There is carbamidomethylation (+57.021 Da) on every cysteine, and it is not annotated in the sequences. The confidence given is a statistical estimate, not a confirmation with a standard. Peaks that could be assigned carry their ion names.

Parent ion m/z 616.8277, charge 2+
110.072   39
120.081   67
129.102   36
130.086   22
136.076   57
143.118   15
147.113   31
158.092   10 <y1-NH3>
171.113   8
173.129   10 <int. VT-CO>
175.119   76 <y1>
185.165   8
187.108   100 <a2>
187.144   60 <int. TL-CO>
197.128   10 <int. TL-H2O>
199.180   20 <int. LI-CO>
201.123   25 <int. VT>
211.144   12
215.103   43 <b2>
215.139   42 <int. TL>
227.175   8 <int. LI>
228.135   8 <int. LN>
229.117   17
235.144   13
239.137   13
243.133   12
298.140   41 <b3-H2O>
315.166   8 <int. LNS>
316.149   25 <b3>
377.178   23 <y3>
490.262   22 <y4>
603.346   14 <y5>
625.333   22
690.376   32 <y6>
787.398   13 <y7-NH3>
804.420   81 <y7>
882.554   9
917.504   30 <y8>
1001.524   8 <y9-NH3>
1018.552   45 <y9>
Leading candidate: DVTLNSLISDR [near certain, 99%]
Modified residues: none; Chemical formula: C51H89N15O20; Calculated mass: 1231.6408 Da; Backbone bonds with an ion: 8 of 10; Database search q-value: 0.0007; Protein match: SFRICE_012784 (SFRICE_012784, A0A2H1V5N1); Taxon: Spodoptera frugiperda

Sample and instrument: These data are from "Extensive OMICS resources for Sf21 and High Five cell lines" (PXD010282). The study covers Spodoptera frugiperda and Trichoplusia ni. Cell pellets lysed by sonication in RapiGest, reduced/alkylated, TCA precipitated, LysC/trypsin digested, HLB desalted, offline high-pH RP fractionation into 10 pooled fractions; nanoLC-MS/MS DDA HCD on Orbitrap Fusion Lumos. The sample: strain: Sf21; material: cells; extract: tryptic peptides, high pH reversed-phase prefractionated; method: MaxQuant Andromeda peak list, HCD FTMS. Proteolysis was carried out with trypsin. These are deconvoluted peaks, so an ion of higher charge, the precursor included, can appear at its 1+ m/z.